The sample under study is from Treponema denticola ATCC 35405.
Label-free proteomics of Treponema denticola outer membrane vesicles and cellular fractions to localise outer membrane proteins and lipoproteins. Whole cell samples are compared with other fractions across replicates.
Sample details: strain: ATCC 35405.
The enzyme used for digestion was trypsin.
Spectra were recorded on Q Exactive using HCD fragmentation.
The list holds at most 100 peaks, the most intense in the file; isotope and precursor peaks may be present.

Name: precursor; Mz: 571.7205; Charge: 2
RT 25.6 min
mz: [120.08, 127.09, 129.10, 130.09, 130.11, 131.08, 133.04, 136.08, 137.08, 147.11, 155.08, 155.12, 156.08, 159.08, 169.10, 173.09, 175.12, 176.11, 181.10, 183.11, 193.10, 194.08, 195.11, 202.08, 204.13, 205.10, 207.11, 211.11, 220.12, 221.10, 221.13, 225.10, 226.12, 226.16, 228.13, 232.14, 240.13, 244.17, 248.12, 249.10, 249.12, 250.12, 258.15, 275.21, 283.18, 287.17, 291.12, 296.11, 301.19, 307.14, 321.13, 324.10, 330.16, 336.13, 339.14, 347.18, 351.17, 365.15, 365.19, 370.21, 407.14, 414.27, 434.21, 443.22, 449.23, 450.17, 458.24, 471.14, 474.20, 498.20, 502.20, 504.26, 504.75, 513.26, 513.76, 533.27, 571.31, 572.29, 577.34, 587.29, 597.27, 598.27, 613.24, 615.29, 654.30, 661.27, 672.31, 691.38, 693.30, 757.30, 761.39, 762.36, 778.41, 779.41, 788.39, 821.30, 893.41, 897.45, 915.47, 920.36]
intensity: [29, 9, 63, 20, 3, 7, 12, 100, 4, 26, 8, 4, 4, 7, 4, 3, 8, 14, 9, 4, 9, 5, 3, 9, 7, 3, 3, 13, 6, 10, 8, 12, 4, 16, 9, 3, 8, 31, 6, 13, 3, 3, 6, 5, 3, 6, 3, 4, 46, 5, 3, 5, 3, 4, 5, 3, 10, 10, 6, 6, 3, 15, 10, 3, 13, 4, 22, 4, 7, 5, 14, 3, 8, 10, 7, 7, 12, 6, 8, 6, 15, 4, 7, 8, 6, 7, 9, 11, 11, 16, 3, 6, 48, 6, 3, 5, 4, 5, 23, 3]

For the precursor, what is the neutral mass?
1141.426 Da, the result of (m/z minus 1.00728) times 2.

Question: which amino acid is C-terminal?
K = lysine.

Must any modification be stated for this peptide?
Yes, it is modified: carbamidomethylation on C4, oxidation on M6 and oxidation on M7.

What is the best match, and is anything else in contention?
TGYC(cam)YM(ox)M(ox)GK
ID confidence: 99%

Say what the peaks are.
129.10 (y1-H2O), 130.09 (y1-NH3), 130.11 (y1-H2O iso1), 131.08 (a2), 133.04 (C(cam) immonium), 136.08 (Y immonium), 137.08 (Y immonium iso1), 147.11 (y1), 159.08 (b2), 204.13 (y2), 287.17 (y3-CH4SO), 351.17 (y3), 434.21 (y4-CH4SO), 498.20 (y4), 597.27 (y5-CH4SO), 661.27 (y5), 757.30 (y6-CH4SO), 821.30 (y6), 920.36 (y7-CH4SO)

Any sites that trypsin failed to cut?
Missed sites: 0.